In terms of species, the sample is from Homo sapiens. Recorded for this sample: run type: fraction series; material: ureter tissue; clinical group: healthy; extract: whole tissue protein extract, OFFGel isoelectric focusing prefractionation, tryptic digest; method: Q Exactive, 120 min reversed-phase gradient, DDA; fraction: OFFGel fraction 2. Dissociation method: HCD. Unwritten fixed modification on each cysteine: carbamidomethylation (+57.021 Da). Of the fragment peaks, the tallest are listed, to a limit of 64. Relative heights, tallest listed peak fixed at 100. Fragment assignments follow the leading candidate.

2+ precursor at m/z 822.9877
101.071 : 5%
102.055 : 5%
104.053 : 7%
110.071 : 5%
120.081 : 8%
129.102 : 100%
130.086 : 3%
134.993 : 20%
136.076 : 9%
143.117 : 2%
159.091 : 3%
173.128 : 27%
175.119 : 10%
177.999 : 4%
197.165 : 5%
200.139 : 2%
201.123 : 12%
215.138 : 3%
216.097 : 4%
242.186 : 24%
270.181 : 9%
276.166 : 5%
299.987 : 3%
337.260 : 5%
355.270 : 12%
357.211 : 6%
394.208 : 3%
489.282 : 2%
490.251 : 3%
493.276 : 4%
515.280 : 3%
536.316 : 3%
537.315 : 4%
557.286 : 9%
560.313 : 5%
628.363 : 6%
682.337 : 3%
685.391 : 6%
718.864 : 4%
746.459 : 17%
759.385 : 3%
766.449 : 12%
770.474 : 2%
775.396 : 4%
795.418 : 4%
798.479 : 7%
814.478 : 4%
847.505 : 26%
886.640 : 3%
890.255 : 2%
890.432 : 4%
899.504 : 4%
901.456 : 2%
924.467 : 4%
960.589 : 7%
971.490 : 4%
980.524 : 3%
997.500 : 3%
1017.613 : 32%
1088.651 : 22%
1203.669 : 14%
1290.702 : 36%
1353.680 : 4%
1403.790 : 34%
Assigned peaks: 175.119 (y(1) +R) | 276.166 (y(2) +T) | 536.316 (y(4) +FL) | 746.459 (y(6) +PL) | 847.505 (y(7) +T) | 960.589 (y(8) +I) | 1017.613 (y(9) +G) | 1088.651 (y(10) +A) | 1203.669 (y(11) +D) | 1290.702 (y(12) +S) | 1403.790 (y(13) +L) | 766.449 (y(14) 2+ +K) | 242.186 (b(2) +LK) | 355.270 (b(3) +L) | 628.363 (b(6) +SDA) | 685.391 (b(7) +G) | 798.479 (b(8) +I) | 899.504 (b(9) +T) | 337.260 (b(3)-H2O) | 770.474 (a(8)) | 814.478 (prec-NH3 2+) | 173.128 (internal LS-CO) | 201.123 (internal LS) | 215.138 (internal IT) | 120.081 (F immonium)
Leading candidate: LKLSDAGITPLFLTR (99%)
Calculated mass: 1643.9610 Da; Error: -0.1 ppm; Explained intensity: 55%; Protein match: Collagen alpha-3(VI) chain (COL6A3, P12111); Species: Homo sapiens; Measured neutral mass: 1643.961 Da